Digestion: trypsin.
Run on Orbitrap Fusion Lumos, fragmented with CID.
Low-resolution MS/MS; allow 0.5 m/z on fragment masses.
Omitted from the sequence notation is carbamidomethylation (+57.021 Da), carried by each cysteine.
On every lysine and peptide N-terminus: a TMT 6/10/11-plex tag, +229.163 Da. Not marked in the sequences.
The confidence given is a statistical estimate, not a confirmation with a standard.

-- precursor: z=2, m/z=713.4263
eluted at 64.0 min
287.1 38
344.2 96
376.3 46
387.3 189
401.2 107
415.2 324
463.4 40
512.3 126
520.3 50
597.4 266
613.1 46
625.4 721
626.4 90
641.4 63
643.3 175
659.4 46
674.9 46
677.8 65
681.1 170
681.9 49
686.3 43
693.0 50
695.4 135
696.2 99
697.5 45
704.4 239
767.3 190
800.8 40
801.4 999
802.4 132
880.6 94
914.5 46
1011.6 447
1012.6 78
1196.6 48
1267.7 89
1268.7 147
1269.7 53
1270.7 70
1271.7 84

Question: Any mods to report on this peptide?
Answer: No.

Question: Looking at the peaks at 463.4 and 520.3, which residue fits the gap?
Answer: The two peaks differ by 56.9; this matches glycine (G), residue mass 57.0.

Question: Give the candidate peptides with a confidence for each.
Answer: GGAPLPPSGSK
Assignment confidence: 0.99

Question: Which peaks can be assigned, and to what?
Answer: 287.1 is b(1), 344.2 is b(2), 376.3 is y(1), 387.3 is a(3), 401.2 is y(6)^2+, 415.2 is b(3), 463.4 is y(2), 512.3 is b(4), 520.3 is y(3), 597.4 is a(5), 625.4 is b(5), 626.4 is b(5) M+1, 686.3 is y(5)-H2O, 801.4 is y(6), 802.4 is y(6) M+1, 914.5 is y(7), 1011.6 is y(8), 1012.6 is y(8) M+1

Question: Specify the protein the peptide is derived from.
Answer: Vesicular inhibitory amino acid transporter (Slc32a1, O35633), residues 88 to 98.

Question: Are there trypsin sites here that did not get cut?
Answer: No missed sites.

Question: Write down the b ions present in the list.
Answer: b1, b2, b3, b4 and b5.

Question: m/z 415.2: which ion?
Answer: The identity of the m/z 415.2 peak is b(3): the first 3 residues (GGA), charge 1+.